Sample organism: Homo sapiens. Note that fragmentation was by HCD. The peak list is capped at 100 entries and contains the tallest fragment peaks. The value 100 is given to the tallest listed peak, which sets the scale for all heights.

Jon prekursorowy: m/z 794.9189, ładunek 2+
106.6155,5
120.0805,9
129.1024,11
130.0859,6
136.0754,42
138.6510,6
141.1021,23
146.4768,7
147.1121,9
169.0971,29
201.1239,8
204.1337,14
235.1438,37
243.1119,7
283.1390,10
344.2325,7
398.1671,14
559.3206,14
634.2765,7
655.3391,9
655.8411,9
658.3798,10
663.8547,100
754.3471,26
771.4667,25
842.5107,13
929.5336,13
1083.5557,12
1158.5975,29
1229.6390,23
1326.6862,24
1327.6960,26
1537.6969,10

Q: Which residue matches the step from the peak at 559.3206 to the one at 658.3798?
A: The interval measures 99.0592 and matches valine (V), residue mass 99.0684.

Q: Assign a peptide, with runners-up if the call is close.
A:
- VYPANDSALVNQLGK, probability 0.99

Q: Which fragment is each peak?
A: 663.85 y13++, 136.08 Imm-Y, 235.14 a2, 169.10 internal PA, 1158.60 y11, 1327.70 y13 M+1, 771.47 y7, 1326.69 y13, 141.10 internal PA-CO, 1229.64 y12, 559.32 y5, 398.17 internal PAND, 204.13 y2, 842.51 y8, 929.53 y9, 129.10 y1-H2O, 658.38 y6, 283.14 internal PAN, 655.84 y13-NH3++ M+1, 655.34 y13-NH3++, 147.11 y1, 130.09 y1-NH3

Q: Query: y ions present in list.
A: y1, y2, y5, y6, y7, y8, y9, y11, y12 and y13.

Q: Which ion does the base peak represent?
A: At m/z 663.8547 the ion is y13++, which denotes the last 13 residues (PANDSALVNQLGK), charge 2+.

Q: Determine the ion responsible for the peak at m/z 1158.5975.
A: m/z 1158.5975 corresponds to y11, i.e. the last 11 residues (NDSALVNQLGK), charge 1+.